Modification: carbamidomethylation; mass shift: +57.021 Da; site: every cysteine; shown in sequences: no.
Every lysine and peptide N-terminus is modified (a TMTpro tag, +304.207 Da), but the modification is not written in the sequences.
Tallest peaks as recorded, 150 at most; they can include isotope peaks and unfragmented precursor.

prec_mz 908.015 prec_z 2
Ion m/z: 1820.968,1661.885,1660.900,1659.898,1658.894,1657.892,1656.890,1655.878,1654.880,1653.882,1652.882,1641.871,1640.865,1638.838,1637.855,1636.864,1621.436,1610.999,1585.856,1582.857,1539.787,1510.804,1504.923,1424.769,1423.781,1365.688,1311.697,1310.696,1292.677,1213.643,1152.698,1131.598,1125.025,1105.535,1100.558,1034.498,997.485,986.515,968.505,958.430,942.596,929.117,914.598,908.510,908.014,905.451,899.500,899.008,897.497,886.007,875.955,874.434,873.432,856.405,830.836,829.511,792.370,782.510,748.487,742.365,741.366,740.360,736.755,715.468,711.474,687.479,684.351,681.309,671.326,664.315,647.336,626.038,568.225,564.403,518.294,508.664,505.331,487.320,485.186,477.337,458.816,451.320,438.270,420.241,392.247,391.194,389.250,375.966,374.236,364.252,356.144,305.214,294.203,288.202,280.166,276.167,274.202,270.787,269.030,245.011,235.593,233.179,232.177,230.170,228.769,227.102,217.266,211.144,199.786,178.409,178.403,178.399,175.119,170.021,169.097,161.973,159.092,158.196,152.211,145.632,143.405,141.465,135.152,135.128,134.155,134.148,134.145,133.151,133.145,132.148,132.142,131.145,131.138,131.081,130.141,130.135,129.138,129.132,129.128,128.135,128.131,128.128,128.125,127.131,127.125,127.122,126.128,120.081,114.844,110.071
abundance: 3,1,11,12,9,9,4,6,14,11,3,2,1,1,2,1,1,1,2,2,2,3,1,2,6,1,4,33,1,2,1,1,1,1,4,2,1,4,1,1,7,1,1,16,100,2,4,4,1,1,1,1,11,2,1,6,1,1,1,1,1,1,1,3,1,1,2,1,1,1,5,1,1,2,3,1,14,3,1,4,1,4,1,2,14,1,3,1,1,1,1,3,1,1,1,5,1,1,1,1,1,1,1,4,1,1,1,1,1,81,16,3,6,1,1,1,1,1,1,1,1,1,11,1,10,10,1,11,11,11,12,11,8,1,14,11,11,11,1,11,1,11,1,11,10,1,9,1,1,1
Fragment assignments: 175.119 (y1 +R), 288.202 (y2 +L), 389.250 (y3 +T), 518.294 (y4 +E), 647.336 (y5 +E), 873.432 (y7 +PE), 986.515 (y8 +L), 1100.558 (y9 +N), 1213.643 (y10 +L), 1310.696 (y11 +P), 1423.781 (y12 +L), 392.247 (b1 +S), 505.331 (b2 +L), 715.468 (b4 +PL), 829.511 (b5 +N), 942.596 (b6 +L), 856.405 (y7-NH3), 968.505 (y8-H2O), 1292.677 (y11-H2O), 487.320 (b2-H2O), 1510.804 (b11-NH3), 364.252 (a1), 477.337 (a2), 914.598 (a6), 899.008 (parent-H2O^2), 908.014 (parent^2), 356.144 (internal-PEE), 438.270 (internal-LPLN), 485.186 (internal-PEEE), 305.214 (cleaved tag), 126.128 (reporter), 127.122 (reporter), 127.125 (reporter), 127.131 (reporter), 128.125 (reporter), 128.128 (reporter), 128.131 (reporter), 128.135 (reporter), 129.128 (reporter), 129.132 (reporter), 129.138 (reporter), 130.135 (reporter), 130.141 (reporter), 131.138 (reporter), 131.145 (reporter), 132.142 (reporter), 132.148 (reporter), 133.145 (reporter), 133.151 (reporter), 134.145 (reporter), 134.148 (reporter), 134.155 (reporter), 135.152 (reporter), 874.434 (y7+i), 908.510 (parent^2+i), 1311.697 (y11+i)
First choice: SLPLNLPEEETLR
Estimated confidence: high
Alternatives: none found
Intensity explained: 62%; Bond coverage: 11 of 12; Source protein: C2 domain-containing protein 3 (C2CD3, Q4AC94); Measured neutral mass: 1814.015 Da; Order not shown by the fragments: P7-E8

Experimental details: Sample organism: Homo sapiens. Cleavage enzyme: trypsin. Setup: Orbitrap Fusion Lumos, HCD.